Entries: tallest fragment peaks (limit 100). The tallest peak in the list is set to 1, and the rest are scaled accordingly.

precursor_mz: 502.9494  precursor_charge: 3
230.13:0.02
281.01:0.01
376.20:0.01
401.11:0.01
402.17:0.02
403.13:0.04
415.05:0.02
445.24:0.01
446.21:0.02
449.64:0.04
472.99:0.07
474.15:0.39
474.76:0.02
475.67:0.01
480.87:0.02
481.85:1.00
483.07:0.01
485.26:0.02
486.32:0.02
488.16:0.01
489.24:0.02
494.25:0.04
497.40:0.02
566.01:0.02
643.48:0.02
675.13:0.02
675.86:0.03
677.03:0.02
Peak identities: 474.15 [b2 or y6(2+)]
Candidates, best first:
1) (tmt)-M(ox)PSGRDELK(tmt), probability 0.95
Mods: a TMT 6/10/11-plex tag on the N-terminus, oxidation on M1 and a TMT 6/10/11-plex tag on K9; Elemental formula: C58[13C]8H113N15[15N]2O20S; Monoisotopic mass: 1505.8278 Da; Cleavages seen: 0 of 8; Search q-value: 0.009; Protein match: Collagen alpha-1(VI) chain (Col6a1, Q04857); Location: 105-113; Protein's organism: Mus musculus

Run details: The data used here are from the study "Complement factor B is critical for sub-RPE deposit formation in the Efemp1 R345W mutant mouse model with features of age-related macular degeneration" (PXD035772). Sample species: Mus musculus. The digesting enzyme was trypsin. Note that the data were acquired on Orbitrap Fusion Lumos with CID fragmentation. The fragment scans are low resolution (about ±0.5 m/z).